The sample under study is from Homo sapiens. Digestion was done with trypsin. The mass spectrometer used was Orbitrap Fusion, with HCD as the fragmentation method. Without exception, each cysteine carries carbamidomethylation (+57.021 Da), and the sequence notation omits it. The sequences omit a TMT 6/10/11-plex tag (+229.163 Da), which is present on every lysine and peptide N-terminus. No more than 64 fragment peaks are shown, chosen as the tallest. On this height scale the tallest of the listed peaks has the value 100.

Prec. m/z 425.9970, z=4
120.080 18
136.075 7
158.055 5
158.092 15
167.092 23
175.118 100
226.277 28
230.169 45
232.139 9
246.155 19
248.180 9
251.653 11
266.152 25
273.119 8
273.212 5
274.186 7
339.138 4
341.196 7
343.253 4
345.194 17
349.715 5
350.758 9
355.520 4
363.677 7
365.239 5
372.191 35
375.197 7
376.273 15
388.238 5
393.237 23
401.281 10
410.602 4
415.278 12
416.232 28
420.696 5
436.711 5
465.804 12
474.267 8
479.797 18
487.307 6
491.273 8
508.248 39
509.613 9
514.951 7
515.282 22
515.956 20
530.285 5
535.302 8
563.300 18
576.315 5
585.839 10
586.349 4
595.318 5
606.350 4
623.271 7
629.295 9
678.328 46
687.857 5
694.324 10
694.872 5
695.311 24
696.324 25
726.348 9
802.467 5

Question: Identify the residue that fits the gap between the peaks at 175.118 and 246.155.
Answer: The spacing comes out at 71.037. That corresponds to alanine (A), residue mass 71.037.

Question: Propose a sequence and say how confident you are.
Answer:
- LKEEPDREAR (confidence 0.99)

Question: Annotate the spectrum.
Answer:
158.09 y1-NH3
175.12 y1
230.17 whole tag
246.16 y2
266.15 y4 2+
343.25 b1
350.76 b2 2+
363.68 y6-NH3 2+
372.19 y6 2+
375.20 y3
415.28 b3 2+
436.71 y7 2+
479.80 b4 2+
585.84 b6 2+
629.30 y5-NH3
726.35 y6-NH3

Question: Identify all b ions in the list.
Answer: b1, b2, b3, b4 and b6.

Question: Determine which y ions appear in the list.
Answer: y1, y2, y3, y4, y6 and y7.

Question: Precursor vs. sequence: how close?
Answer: The mass error is -2.0 ppm, as the calculated m/z is 425.9978.

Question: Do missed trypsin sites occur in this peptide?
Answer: Yes; the enzyme missed 2, after K2 and R7.